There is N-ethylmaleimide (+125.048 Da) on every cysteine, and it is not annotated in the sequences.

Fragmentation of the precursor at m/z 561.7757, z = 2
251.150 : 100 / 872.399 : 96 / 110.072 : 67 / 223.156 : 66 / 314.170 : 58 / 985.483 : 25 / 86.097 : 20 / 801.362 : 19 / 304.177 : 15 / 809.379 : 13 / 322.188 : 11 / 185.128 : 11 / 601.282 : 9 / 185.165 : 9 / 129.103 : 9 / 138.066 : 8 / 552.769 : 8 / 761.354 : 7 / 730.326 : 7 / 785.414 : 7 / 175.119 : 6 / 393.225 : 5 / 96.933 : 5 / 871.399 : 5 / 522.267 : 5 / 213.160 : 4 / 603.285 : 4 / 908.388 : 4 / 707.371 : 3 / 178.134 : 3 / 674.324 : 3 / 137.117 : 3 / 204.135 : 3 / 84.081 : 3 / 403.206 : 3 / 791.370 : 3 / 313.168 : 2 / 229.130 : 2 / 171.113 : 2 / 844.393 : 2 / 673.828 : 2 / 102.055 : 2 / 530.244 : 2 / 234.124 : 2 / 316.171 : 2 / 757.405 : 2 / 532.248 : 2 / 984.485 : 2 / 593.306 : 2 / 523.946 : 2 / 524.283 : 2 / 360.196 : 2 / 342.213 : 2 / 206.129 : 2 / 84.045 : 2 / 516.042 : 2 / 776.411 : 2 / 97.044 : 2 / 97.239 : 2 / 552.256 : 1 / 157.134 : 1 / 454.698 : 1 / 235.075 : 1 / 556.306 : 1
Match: HLAAEATDER[Label:13C(6)15N(4)]
Probability correct: 99%
Formula: C39[13C]6H73N11[15N]4O18; Calculated monoisotopic mass: 1121.5341 Da; Precursor error: +2.5 ppm; Share of listed intensity explained: 80%; Bond coverage: 8 of 9; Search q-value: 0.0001; Protein: 60S ribosomal export protein NMD3 (Nmd3, Q9UB80); Residues: 435-444; Neutral mass: 1121.537 Da
Peak assignments:
251.150 : 100 b2 / 872.399 : 96 y8 / 110.072 : 67 imm(H) / 223.156 : 66 a2 / 314.170 : 58 y2 / 985.483 : 25 y9 / 86.097 : 20 imm(L/I) / 801.362 : 19 y7 / 304.177 : 15 b3-18 / 809.379 : 13 b8 / 322.188 : 11 b3 / 185.128 : 11 y1 / 601.282 : 9 y5 / 185.165 : 9 unknown / 129.103 : 9 unknown / 138.066 : 8 unknown / 552.769 : 8 precursor-18^2 / 761.354 : 7 unknown / 730.326 : 7 y6 / 785.414 : 7 unknown / 175.119 : 6 unknown / 393.225 : 5 b4 / 96.933 : 5 unknown / 871.399 : 5 unknown / 522.267 : 5 b5 / 213.160 : 4 unknown / 603.285 : 4 unknown / 908.388 : 4 unknown / 707.371 : 3 unknown / 178.134 : 3 unknown / 674.324 : 3 unknown / 137.117 : 3 unknown / 204.135 : 3 unknown / 84.081 : 3 unknown / 403.206 : 3 unknown / 791.370 : 3 b8-18 / 313.168 : 2 unknown / 229.130 : 2 unknown / 171.113 : 2 unknown / 844.393 : 2 unknown / 673.828 : 2 unknown / 102.055 : 2 imm(E) / 530.244 : 2 y4 / 234.124 : 2 unknown / 316.171 : 2 unknown / 757.405 : 2 unknown / 532.248 : 2 unknown / 984.485 : 2 unknown / 593.306 : 2 b6 / 523.946 : 2 unknown / 524.283 : 2 unknown / 360.196 : 2 unknown / 342.213 : 2 unknown / 206.129 : 2 unknown / 84.045 : 2 imm(E-18) / 516.042 : 2 unknown / 776.411 : 2 unknown / 97.044 : 2 unknown / 97.239 : 2 unknown / 552.256 : 1 unknown / 157.134 : 1 unknown / 454.698 : 1 unknown / 235.075 : 1 unknown / 556.306 : 1 unknown

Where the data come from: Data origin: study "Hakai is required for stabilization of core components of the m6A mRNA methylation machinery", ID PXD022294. Sample from Drosophila melanogaster. Sample conditions: strain: S2R+; material: cells; silac mix: Hakai knockdown (heavy) vs lacZ control knockdown (light), forward. Protease: trypsin. For these measurements the instrument was Q Exactive Plus and fragmentation was done by HCD.